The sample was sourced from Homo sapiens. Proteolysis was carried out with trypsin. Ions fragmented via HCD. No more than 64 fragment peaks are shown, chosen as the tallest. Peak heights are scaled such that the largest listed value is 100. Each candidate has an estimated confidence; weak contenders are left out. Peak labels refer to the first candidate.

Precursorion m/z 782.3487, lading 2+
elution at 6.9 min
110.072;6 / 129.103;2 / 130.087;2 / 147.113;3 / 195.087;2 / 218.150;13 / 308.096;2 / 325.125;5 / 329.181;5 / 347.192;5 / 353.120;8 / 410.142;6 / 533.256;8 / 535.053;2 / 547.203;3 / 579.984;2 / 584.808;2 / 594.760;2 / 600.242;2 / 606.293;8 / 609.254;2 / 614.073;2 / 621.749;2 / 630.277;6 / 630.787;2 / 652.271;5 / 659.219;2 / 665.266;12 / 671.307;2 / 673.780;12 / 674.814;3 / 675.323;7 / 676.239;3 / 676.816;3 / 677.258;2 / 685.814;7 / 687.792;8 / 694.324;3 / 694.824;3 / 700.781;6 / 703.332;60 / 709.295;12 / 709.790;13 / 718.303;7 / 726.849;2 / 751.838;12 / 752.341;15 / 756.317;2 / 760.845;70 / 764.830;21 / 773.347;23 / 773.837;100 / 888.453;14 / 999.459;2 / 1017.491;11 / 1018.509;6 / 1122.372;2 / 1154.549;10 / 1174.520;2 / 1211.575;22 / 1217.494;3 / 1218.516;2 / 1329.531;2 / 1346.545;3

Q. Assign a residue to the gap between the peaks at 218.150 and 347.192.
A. The residue matching the gap of 129.042 is glutamate (E), residue mass 129.043.

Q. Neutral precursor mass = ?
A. The value is 1562.683 Da, the product of (m/z − 1.00728) and 2.

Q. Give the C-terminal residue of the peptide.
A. It is lysine (K).

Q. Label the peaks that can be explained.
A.
y1 147.113
y2 218.150
y3 347.192
y5 533.256
y7 675.323
y9 888.453
y10 1017.491
y11 1154.549
y12 1211.575
y12^2 606.293
y13^2 674.814
y14^2 703.332
b3 353.120
b4 410.142
b5 547.203
b6 676.239
b12 1217.494
b12^2 609.254
b13 1346.545
b13^2 673.780
b14^2 709.295
y1-18 129.103
y1-17 130.087
y3-18 329.181
y14-18^2 694.324
y14-17^2 694.824
b13-17 1329.531
b13-17^2 665.266
b14-17^2 700.781
a3 325.125
precursor-18^2 773.347
precursor-17^2 773.837
internal-GH 195.087
imm(H) 110.072

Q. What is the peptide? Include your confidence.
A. [Carbamyl]-DGHGHEGRAAGEEAK
Est. probability: 0.99

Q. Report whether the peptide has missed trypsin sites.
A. 1 missed: after R8.

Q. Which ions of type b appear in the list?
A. b3, b4, b5, b6, b12, b13 and b14.

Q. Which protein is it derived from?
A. Autism susceptibility gene 2 protein (AUTS2, Q8WXX7), residues 920 to 934.